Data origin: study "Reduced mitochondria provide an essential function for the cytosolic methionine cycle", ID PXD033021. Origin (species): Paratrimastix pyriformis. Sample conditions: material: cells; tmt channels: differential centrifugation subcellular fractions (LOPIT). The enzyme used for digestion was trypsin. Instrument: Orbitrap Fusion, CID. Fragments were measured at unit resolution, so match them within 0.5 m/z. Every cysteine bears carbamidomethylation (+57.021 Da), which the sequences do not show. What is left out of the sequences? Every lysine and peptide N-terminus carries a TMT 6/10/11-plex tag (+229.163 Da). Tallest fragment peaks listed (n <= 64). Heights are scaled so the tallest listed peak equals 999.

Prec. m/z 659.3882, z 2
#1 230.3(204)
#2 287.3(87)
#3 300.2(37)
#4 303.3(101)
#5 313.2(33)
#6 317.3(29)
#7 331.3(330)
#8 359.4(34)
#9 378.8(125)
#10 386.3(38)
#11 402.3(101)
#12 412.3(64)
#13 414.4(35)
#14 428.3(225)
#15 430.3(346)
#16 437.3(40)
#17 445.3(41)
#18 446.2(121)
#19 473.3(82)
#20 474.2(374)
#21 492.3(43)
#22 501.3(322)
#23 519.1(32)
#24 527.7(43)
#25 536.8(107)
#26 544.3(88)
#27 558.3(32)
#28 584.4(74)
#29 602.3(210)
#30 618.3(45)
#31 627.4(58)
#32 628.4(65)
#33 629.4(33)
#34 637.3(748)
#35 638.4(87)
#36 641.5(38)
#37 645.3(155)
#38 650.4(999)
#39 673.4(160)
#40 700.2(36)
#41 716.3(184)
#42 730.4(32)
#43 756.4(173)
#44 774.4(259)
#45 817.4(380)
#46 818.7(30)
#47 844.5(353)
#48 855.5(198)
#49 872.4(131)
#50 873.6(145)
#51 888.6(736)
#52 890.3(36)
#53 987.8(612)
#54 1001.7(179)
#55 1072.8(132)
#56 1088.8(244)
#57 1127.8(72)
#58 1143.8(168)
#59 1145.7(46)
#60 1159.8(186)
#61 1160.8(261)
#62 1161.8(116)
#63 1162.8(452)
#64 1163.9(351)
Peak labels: y3 = 317.3, y4 = 445.3, y5 = 544.3, y6 = 645.3, y7 = 716.3, y8 = 817.4, y9 = 888.6, y10 = 987.8, b1 = 331.3, b2 = 430.3, b3 = 501.3, b4 = 602.3, b5 = 673.4, b6 = 774.4, b7 = 873.6, b8 = 1001.7, b9 = 1072.8, b10 = 1143.8, y3-NH3 = 300.2, y4-NH3 = 428.3, y6-H2O = 627.4, y6-NH3 = 628.4, b2-H2O = 412.3, b4-H2O = 584.4, b6-H2O = 756.4, b7-H2O = 855.5, a1 = 303.3, a2 = 402.3, a3 = 473.3, parent-H2O 2+ = 650.4, y6-NH3 isotope = 629.4
Candidates:
#1 TVATATVQAAR [0.99]
Modified residues: only the fixed ones | Molecular formula: C53[13C]4H101N16[15N]O18 | Precursor error: +0.3 ppm | Share of listed intensity explained: 59% | Cleavages seen: 10 of 10 | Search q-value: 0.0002 | From protein: Dead deah box helicase (PAPYR_3135, A0ABQ8UQE9) | Location: 1198-1208 | Order not shown by the fragments: none